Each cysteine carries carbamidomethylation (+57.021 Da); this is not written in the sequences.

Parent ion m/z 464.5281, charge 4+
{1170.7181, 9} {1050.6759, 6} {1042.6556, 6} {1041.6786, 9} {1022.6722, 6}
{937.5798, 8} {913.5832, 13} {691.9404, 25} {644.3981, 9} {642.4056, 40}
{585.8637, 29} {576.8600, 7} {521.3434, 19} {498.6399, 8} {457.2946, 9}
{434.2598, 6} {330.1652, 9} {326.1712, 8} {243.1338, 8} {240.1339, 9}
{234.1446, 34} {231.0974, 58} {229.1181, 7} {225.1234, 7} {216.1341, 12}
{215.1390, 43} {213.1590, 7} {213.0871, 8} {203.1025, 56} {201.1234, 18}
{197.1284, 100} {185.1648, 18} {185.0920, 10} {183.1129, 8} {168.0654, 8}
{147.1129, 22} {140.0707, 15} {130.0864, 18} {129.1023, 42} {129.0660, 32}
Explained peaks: 231.0974 TE internal, 203.1025 TE-CO internal, 215.1390 a2+, 129.1023 y1-H2O+, 642.4056 y11++, 234.1446 y2+, 585.8637 y10++, 691.9404 y12++, 147.1129 y1+, 521.3434 y9++, 201.1234 LS internal, 130.0864 y1-NH3+, 185.1648 VL-CO internal, 913.5832 y8+, 216.1341 y2-H2O+, 644.3981 y6+, 1170.7181 y10+, 330.1652 TEV internal, 1041.6786 y9+, 457.2946 y8++, 243.1338 b2+, 326.1712 b3-H2O+, 213.0871 TE-H2O internal, 183.1129 LS-H2O internal, 225.1234 b2-H2O+, 213.1590 VL internal, 229.1181 EV internal, 576.8600 y10-H2O++, 434.2598 y4+
Plausible peptides:
#1 EITEVLEKLRPLSLSK: 99%
Modifications: none
Calculated mass: 1854.0826 Da
Precursor mass error: +0.4 ppm
Explained intensity: 73%
Order not fixed by the main ion series: E1-I2, T3-E4, L9-R10, P11-L12, S13-L14

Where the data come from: Sample conditions: run type: standard. Fragmentation was done with HCD. Sample: chemically synthesised peptides.